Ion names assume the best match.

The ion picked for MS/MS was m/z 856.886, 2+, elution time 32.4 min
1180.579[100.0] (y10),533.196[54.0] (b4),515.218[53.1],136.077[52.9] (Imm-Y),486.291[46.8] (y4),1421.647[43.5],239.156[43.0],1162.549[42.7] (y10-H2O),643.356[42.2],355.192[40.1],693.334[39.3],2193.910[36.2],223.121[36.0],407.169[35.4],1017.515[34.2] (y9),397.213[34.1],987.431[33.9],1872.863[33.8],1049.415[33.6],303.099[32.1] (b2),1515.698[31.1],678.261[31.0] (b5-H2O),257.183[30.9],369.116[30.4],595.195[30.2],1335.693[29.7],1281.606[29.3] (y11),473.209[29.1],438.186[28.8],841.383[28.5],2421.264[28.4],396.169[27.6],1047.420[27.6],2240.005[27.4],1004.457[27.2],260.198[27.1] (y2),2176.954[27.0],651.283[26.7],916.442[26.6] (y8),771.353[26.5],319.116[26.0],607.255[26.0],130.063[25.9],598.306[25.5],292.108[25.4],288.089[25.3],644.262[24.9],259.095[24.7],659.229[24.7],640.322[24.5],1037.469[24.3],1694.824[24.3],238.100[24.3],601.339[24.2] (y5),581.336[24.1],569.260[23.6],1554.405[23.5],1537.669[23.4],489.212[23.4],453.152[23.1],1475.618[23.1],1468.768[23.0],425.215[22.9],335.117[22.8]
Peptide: [Acetyl]-MEETYTDSLDPEKL (confidence 99%)
Chemical formula: C73H113N15O30S | Calculated mass: 1711.7498 Da | Intensity explained: 25% | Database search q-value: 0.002 | Source protein: Gametocyte-specific factor 1 (GTSF1, Q8WW33) | Protein positions: 1-14 | Taxon: Homo sapiens | Observed mass: 1711.757 Da

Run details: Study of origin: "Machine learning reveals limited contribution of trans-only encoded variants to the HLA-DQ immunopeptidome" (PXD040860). The sample originates from Homo sapiens. Sample conditions: run type: fraction series; strain: IHW09004; material: HLA-homozygous B lymphoblastoid cells; medium: RPMI with 15% fetal bovine serum and sodium pyruvate; extract: HLA-DQ-bound peptides (SPVL3 antibody affinity eluate); fraction: RP-HPLC fraction 23. The peptides went into the measurement without being digested by a protease. Data acquired on TripleTOF 5600.